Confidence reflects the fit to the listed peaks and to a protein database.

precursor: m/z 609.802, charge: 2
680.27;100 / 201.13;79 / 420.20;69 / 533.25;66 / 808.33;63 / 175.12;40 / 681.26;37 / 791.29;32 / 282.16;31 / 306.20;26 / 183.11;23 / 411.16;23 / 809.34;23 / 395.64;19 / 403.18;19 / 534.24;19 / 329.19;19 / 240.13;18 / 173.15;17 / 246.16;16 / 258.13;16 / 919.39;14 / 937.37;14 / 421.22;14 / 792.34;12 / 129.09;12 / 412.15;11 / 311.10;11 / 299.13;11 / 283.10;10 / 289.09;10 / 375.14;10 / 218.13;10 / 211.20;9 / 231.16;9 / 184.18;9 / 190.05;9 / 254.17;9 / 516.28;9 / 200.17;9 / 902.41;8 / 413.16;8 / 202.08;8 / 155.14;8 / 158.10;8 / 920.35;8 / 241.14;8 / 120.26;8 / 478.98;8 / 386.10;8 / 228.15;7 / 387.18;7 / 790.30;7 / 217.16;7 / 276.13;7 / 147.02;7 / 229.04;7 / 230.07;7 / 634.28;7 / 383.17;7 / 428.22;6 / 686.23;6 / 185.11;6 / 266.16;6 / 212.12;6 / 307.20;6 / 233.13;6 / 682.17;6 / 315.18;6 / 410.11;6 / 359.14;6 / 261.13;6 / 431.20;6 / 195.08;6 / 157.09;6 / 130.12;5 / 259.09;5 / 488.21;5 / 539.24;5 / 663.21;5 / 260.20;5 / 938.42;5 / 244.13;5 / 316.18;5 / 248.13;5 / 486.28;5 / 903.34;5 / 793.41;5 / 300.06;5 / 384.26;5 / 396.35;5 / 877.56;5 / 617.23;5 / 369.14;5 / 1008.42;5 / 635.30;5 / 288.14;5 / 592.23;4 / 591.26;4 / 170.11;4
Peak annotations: y1 +R (175.12), y2 +M (306.20), y3 +N (420.20), y4 +L (533.25), y5 +F (680.27), y6 +Q (808.33), y7 +E (937.37), y8 +A (1008.42), b2 +(-17.03)-QV (211.20), b3 +A (282.16), b4 +E (411.16), b5 +Q (539.24), b6 +F (686.23), y1-H2O (157.09), y1-NH3 (158.10), y2-H2O (288.14), y2-NH3 (289.09), y3-NH3 (403.18), y4-NH3 (516.28), y7-H2O (919.39), a2 (183.11), a3 (254.17), a4 (383.17), y3 isotope (421.22), y4 isotope (534.24), y5 isotope (681.26), y6 isotope (809.34), y7 isotope (938.42)
Peptide candidates:
- (-17.03)-QVAEQFLNMR, probability 99%
Molecular formula: C53H83N15O16S
Matched intensity: 51%
Backbone bonds with an ion: 8 of 9
From protein: Cytochrome b-c1 complex subunit 2, mitochondrial (Uqcrc2, Q9DB77)
Protein's organism: Mus musculus
Observed mass: 1217.589 Da

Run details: Derived from Mus musculus. Conditions of this sample: material: spinal cord lysate; extract: SDS-PAGE gel slice, in-gel trypsin digest. Recorded on Orbitrap Fusion Lumos. Fragments were measured at unit resolution, so match them within 0.5 m/z.